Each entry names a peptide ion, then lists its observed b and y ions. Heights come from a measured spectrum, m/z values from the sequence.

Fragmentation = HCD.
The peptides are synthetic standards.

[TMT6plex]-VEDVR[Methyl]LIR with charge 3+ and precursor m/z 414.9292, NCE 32
1) 175.119=50 = y1+
2) 329.239=20 = b1+
3) 335.740=999 = y5++
4) 401.287=50 = y3+
5) 421.750=20 = b5++
6) 458.281=40 = b2+
7) 478.292=10 = b6++
8) 534.834=20 = b7++
9) 573.308=380 = b3+

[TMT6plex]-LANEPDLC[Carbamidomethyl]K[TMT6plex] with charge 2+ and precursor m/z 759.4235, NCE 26
1) 343.254=450 = b1+
2) 376.276=130 = y1+
3) 414.291=260 = b2+
4) 528.334=190 = b3+
5) 536.306=140 = y2+
6) 649.390=999 = y3+
7) 657.377=869 = b4+
8) 861.470=929 = y5+
9) 869.457=849 = b6+
10) 982.541=90 = b7+
11) 990.513=150 = y6+
12) 1104.556=280 = y7+
13) 1142.571=80 = b8+
14) 1175.593=350 = y8+

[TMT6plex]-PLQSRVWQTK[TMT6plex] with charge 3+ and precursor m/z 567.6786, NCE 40
1) 327.223=25 = b1+
2) 376.276=530 = y1+
3) 406.253=234 = b5++
4) 440.307=358 = b2+
5) 455.787=25 = b6++
6) 477.323=641 = y2+
7) 523.819=37 = y6++
8) 548.827=37 = b7++
9) 568.366=999 = b3+
10) 605.382=444 = y3+
11) 612.856=86 = b8++
12) 631.364=111 = y8++
13) 655.398=136 = b4+
14) 663.380=37 = b9++
15) 687.906=123 = y9++
16) 791.461=407 = y4+
17) 811.499=25 = b5+
18) 890.530=173 = y5+
19) 910.567=25 = b6+
20) 1096.646=37 = b7+
21) 1133.663=25 = y7+
22) 1224.705=25 = b8+
23) 1261.721=25 = y8+
24) 1325.753=25 = b9+
25) 1374.806=49 = y9+

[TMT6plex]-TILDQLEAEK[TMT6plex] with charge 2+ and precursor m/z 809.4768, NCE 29
1) 331.218=260 = b1+
2) 376.276=589 = y1+
3) 444.302=360 = b2+
4) 505.318=140 = y2+
5) 557.386=330 = b3+
6) 576.355=390 = y3+
7) 672.413=999 = b4+
8) 705.398=260 = y4+
9) 818.482=250 = y5+
10) 913.556=180 = b6+
11) 946.541=639 = y6+
12) 1042.598=180 = b7+
13) 1061.568=220 = y7+
14) 1113.635=60 = b8+
15) 1174.652=190 = y8+
16) 1242.678=150 = b9+
17) 1287.736=80 = y9+

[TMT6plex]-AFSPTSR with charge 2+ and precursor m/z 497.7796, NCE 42
1) 175.119=769 = y1+
2) 262.151=90 = y2+
3) 301.207=370 = b1+
4) 448.276=410 = b2+
5) 460.251=170 = y4+
6) 535.308=999 = b3+
7) 547.283=120 = y5+
8) 694.352=180 = y6+
9) 733.408=170 = b5+

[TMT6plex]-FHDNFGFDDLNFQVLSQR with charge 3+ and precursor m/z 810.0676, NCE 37
1) 175.119=200 = y1+
2) 257.652=130 = b2++
3) 303.178=80 = y2+
4) 315.166=330 = b3++
5) 372.187=999 = b4++
6) 377.239=160 = b1+
7) 390.210=340 = y3+
8) 445.722=300 = b5++
9) 474.232=889 = b6++
10) 503.294=430 = y4+
11) 514.298=220 = b2+
12) 547.766=100 = b7++
13) 602.362=420 = y5+
14) 605.280=280 = b8++
15) 629.324=370 = b3+
16) 662.793=769 = b9++
17) 719.335=70 = b10++
18) 730.421=360 = y6+
19) 743.367=300 = b4+
20) 776.357=80 = b11++
21) 849.891=40 = b12++
22) 877.489=340 = y7+
23) 890.436=130 = b5+
24) 947.457=150 = b6+
25) 991.532=340 = y8+
26) 1094.526=40 = b7+
27) 1104.616=110 = y9+
28) 1209.553=40 = b8+
29) 1219.643=90 = y10+
30) 1324.580=90 = b9+
31) 1334.670=70 = y11+
32) 1481.738=20 = y12+
33) 1538.760=20 = y13+

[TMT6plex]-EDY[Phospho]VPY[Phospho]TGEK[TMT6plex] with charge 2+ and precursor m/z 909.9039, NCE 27
1) 359.213=190 = b1+
2) 376.276=320 = y1+
3) 474.240=470 = b2+
4) 505.318=80 = y2+
5) 562.340=150 = y3+
6) 663.387=250 = y4+
7) 717.269=320 = b3+
8) 816.338=999 = b4+
9) 906.417=20 = y5+
10) 913.391=10 = b5+
11) 1003.470=799 = y6+
12) 1102.538=180 = y7+
13) 1156.420=90 = b6+
14) 1257.468=20 = b7+
15) 1314.489=10 = b8+
16) 1345.568=130 = y8+
17) 1443.532=80 = b9+
18) 1460.595=60 = y9+

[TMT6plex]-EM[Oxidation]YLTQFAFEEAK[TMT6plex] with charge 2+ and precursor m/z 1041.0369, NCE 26
1) 359.213=400 = b1+
2) 376.276=799 = y1+
3) 447.313=999 = y2+
4) 506.248=200 = b2+
5) 576.355=599 = y3+
6) 669.312=200 = b3+
7) 705.398=400 = y4+
8) 782.396=599 = b4+
9) 852.466=400 = y5+
10) 883.443=200 = b5+
11) 923.504=599 = y6+
12) 1011.502=400 = b6+
13) 1070.572=400 = y7+
14) 1198.631=200 = y8+
15) 1299.678=200 = y9+

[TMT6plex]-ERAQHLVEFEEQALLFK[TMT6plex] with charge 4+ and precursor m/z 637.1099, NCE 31
1) 262.176=10 = y2++
2) 318.718=30 = y3++
3) 376.276=390 = y1+
4) 426.238=20 = b5++
5) 447.249=30 = b9+++
6) 482.780=60 = b6++
7) 490.263=120 = b10+++
8) 523.344=999 = y2+
9) 532.314=120 = b7++
10) 533.277=290 = b11+++
11) 575.963=390 = b12+++
12) 586.351=20 = b3+
13) 596.835=240 = b8++
14) 599.642=200 = b13+++
15) 611.343=150 = y13+++
16) 636.428=549 = y3+
17) 670.370=210 = b9++
18) 734.891=480 = b10++
19) 749.512=180 = y4+
20) 791.440=30 = y11++
21) 799.412=440 = b11++
22) 820.549=80 = y5+
23) 863.442=350 = b12++
24) 898.960=589 = b13++
25) 955.502=140 = b14++
26) 1012.044=20 = b15++
27) 1063.621=20 = b7+